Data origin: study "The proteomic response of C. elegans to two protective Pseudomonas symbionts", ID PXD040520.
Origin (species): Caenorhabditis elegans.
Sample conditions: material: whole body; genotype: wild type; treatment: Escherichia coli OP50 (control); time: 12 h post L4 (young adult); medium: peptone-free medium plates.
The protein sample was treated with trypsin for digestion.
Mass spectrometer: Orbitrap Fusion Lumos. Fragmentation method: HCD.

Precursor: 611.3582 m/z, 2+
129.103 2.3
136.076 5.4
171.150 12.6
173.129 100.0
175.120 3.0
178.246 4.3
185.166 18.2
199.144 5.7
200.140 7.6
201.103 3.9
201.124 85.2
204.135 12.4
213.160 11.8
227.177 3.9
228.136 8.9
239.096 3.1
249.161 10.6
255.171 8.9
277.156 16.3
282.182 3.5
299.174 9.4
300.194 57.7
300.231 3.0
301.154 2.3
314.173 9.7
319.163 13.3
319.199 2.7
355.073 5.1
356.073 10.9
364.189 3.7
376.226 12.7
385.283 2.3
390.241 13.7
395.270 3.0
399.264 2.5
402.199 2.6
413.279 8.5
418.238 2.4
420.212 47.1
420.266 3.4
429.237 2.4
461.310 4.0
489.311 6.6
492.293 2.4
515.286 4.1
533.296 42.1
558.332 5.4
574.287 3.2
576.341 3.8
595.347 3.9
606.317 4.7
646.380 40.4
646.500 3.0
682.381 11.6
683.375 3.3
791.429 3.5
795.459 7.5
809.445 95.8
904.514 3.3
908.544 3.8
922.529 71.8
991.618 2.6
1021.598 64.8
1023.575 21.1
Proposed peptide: SIVLYIITDGK (0.99)
Chemical formula: C57H96N12O17; Explained intensity: 81%; Bonds covered: 8 of 10; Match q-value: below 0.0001; Protein match: SCP2 domain-containing protein (dhs-28, Q21481); Protein positions: 344-354; Species: Caenorhabditis elegans; Observed mass: 1220.702 Da
What each peak is:
129.103 2.3 = y1-H2O
136.076 5.4 = immonium Y
171.150 12.6 = none
173.129 100.0 = a2
175.120 3.0 = none
178.246 4.3 = none
185.166 18.2 = internal IV-CO
199.144 5.7 = none
200.140 7.6 = none
201.103 3.9 = none
201.124 85.2 = b2
204.135 12.4 = y2
213.160 11.8 = internal IV
227.177 3.9 = internal II
228.136 8.9 = none
239.096 3.1 = none
249.161 10.6 = internal LY-CO
255.171 8.9 = none
277.156 16.3 = internal LY
282.182 3.5 = b3-H2O
299.174 9.4 = none
300.194 57.7 = b3
300.231 3.0 = none
301.154 2.3 = y3-H2O
314.173 9.7 = none
319.163 13.3 = y3
319.199 2.7 = none
355.073 5.1 = none
356.073 10.9 = none
364.189 3.7 = none
376.226 12.7 = internal VLY
385.283 2.3 = a4
390.241 13.7 = internal LYI
395.270 3.0 = b4-H2O
399.264 2.5 = none
402.199 2.6 = y4-H2O
413.279 8.5 = b4
418.238 2.4 = none
420.212 47.1 = y4
420.266 3.4 = none
429.237 2.4 = none
461.310 4.0 = none
489.311 6.6 = internal IVLY
492.293 2.4 = none
515.286 4.1 = y5-H2O
533.296 42.1 = y5
558.332 5.4 = b5-H2O
574.287 3.2 = none
576.341 3.8 = b5
595.347 3.9 = none
606.317 4.7 = none
646.380 40.4 = y6
646.500 3.0 = none
682.381 11.6 = none
683.375 3.3 = none
791.429 3.5 = y7-H2O
795.459 7.5 = none
809.445 95.8 = y7
904.514 3.3 = y8-H2O
908.544 3.8 = none
922.529 71.8 = y8
991.618 2.6 = none
1021.598 64.8 = y9
1023.575 21.1 = none